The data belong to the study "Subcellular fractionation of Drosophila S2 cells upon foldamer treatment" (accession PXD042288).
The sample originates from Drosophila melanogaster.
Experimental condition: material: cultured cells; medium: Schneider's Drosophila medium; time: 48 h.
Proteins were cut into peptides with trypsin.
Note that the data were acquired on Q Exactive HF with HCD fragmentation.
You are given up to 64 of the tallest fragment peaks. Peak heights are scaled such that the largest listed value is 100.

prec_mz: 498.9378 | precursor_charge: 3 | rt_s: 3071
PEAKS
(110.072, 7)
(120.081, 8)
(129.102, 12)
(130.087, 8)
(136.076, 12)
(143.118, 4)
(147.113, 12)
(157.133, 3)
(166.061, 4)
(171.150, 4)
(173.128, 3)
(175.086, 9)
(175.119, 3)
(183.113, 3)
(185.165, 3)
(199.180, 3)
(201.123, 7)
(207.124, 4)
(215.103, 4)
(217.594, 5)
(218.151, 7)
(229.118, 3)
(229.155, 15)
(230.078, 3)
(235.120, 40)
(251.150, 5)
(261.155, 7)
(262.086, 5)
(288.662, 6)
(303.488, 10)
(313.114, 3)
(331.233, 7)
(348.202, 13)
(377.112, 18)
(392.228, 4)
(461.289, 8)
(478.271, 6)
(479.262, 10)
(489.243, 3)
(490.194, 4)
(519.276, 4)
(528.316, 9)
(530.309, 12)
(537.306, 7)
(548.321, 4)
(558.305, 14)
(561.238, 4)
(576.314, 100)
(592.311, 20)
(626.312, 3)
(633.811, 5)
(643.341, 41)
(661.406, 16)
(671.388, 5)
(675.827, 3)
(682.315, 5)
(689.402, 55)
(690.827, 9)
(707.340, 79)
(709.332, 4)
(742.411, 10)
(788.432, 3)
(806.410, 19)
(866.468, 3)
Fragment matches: 110.072 = H immonium, 129.102 = y1-H2O, 130.087 = y1-NH3, 147.113 = y1, 201.123 = y2-NH3, 207.124 = a2, 215.103 = internal VD, 218.151 = y2, 229.118 = internal LD, 230.078 = internal DN, 235.120 = b2, 251.150 = internal HL, 262.086 = internal NM[+15.9949], 288.662 = b5 2+, 331.233 = y3, 348.202 = b3, 377.112 = internal DNM[+15.9949], 461.289 = b4, 478.271 = y4, 479.262 = internal HLLD, 528.316 = y5-CH4SO, 548.321 = a5, 558.305 = b5-H2O, 576.314 = b5, 592.311 = y5, 643.341 = y6-CH4SO, 661.406 = a6, 671.388 = b6-H2O, 689.402 = b6, 707.340 = y6, 742.411 = y7-CH4SO, 806.410 = y7
Sequence: PHLLDIVDNM[+15.9949]LAK
Confidence: confident, 99%
PTMs: oxidation on M10 | Elemental formula: C66H111N17O20S | Theoretical neutral mass: 1493.7912 Da | Precursor mass error: +0.2 ppm | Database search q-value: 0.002 | Protein match: AT21416p (Past1, Q8T8W3) | Position in protein: 379-391 | Taxon: Drosophila melanogaster | Order not fixed by the main ion series: P1-H2